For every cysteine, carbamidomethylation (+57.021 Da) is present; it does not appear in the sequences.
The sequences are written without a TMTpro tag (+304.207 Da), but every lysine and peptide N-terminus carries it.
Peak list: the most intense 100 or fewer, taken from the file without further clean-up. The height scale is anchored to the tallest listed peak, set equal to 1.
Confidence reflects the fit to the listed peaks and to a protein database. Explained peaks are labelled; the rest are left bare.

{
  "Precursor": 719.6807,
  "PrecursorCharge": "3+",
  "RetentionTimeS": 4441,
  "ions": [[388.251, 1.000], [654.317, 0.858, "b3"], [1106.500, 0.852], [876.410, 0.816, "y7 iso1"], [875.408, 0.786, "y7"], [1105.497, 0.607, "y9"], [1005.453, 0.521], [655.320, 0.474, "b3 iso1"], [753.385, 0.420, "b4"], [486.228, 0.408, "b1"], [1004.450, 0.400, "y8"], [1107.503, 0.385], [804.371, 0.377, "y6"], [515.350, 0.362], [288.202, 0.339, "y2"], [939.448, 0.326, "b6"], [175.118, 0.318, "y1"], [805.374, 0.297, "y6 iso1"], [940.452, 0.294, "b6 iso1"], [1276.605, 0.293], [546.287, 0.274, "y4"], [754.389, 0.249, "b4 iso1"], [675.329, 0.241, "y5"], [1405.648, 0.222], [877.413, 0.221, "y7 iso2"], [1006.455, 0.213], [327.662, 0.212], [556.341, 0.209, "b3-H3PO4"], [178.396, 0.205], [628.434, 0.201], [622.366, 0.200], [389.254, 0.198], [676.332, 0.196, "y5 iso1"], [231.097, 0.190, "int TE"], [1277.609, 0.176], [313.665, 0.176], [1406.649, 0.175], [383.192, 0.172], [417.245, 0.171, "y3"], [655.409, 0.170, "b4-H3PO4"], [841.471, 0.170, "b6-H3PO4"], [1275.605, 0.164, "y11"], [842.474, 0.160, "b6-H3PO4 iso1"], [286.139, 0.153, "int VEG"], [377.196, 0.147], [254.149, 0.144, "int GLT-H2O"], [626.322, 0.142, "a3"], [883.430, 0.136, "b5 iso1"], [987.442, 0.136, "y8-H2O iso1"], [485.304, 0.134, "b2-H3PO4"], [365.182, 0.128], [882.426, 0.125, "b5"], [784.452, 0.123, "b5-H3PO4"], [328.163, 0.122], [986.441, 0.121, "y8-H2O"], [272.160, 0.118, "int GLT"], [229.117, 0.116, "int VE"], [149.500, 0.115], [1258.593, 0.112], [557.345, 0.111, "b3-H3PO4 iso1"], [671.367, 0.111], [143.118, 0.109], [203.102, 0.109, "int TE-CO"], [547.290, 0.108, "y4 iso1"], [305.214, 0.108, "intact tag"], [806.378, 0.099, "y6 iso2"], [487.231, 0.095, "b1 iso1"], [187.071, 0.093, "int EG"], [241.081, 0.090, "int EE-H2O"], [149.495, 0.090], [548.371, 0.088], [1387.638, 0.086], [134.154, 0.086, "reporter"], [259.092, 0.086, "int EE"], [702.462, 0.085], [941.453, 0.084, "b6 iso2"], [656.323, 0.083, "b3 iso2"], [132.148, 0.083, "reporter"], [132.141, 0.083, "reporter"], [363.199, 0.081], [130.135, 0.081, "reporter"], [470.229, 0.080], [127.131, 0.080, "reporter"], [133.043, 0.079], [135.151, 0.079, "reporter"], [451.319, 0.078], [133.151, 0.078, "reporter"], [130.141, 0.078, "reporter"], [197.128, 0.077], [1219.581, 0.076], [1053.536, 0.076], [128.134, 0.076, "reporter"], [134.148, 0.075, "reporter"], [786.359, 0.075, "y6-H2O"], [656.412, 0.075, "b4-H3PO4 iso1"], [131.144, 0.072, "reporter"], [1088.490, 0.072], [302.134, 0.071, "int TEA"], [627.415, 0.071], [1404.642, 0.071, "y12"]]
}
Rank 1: T(+79.97)PAVEGLTEAEEEELR
Confidence: 0.99
Modified residues: phosphorylation on T1 | Formula: C82[13C]7H147N20[15N]2O37P | Theoretical neutral mass: 2156.0211 Da | Error: -0.4 ppm | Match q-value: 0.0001 | Source protein: Tumor protein D54 (TPD52L2, O43399) | Observed mass: 2156.020 Da | Stretches of unproven order: P2-A3

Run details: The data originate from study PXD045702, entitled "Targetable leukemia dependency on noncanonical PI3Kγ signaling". The sample originates from Homo sapiens. Recorded for this sample: extract: phosphopeptide enrichment (Fe-NTA). Peptides were generated by digestion with trypsin. Note that the data were acquired on Orbitrap Fusion Lumos with HCD fragmentation.